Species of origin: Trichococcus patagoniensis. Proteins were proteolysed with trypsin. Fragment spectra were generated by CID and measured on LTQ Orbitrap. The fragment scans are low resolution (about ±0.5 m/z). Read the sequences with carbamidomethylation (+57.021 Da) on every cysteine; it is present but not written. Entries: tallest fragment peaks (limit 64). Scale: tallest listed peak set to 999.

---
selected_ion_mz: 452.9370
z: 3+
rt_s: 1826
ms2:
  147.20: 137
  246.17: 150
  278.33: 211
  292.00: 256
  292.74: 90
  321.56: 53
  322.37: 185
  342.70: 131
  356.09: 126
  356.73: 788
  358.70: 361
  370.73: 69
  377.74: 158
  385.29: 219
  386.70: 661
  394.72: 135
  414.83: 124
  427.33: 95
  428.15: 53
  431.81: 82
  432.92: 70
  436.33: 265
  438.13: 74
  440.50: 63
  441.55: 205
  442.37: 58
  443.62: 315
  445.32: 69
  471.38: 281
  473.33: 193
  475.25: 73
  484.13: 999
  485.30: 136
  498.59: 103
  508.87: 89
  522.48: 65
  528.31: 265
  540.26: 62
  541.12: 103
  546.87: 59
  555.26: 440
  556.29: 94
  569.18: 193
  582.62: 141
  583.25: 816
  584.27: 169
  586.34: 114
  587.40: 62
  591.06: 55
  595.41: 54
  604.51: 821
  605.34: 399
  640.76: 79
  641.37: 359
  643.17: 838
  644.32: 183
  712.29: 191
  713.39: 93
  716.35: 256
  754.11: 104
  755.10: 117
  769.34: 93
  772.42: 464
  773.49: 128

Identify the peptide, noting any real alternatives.
KIDVLM(+15.99)LGPQVK (0.99)

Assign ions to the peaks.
[(147.20, "y1"), (246.17, "y2"), (358.70, "b6++"), (394.72, "y7++"), (438.13, "b4-H2O"), (443.62, "b8++"), (471.38, "y4"), (528.31, "y5"), (569.18, "b5"), (641.37, "y6"), (716.35, "b6")]

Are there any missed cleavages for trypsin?
Yes, 1; the enzyme did not cut after K1.

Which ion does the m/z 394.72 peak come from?
It is y7++ at m/z 394.72: the last 7 residues (MLGPQVK), charge 2+.

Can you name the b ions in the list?
b5, b6 and b8.

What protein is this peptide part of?
PTS system cellobiose-specific IIB component (C8U37_12055, A0A2T5IDC5), residues 52 to 63 (other genes whose proteins hold it: 1).